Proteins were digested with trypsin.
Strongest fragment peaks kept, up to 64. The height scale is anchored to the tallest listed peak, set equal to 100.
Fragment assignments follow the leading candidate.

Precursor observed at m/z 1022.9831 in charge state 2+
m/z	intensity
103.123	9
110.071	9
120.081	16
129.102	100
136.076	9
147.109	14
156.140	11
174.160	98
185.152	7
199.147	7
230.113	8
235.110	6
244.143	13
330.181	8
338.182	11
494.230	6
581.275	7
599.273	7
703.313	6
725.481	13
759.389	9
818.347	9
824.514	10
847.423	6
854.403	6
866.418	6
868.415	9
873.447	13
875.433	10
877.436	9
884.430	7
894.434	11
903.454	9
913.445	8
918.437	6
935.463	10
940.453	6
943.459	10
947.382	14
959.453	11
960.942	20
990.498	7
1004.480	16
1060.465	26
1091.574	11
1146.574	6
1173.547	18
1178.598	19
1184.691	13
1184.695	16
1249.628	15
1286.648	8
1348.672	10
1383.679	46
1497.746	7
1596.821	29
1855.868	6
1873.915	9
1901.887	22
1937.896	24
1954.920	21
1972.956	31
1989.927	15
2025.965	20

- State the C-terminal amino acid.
  R = arginine.

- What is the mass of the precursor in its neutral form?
  With 1.00728 as the proton mass, (m/z − 1.00728) × 2 = 2043.952 Da.

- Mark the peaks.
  [(136.076, "Imm-Y"), (338.182, "y2"), (818.347, "y6"), (854.403, "b8-H2O"), (947.382, "y7"), (1060.465, "y8"), (1173.547, "y9"), (1286.648, "y10"), (1383.679, "y11"), (1497.746, "y12")]

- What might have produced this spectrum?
  1) IGTM[Oxidation]ENPIIIESYDDYR: 99%

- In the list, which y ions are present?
  y2, y6, y7, y8, y9, y10, y11 and y12.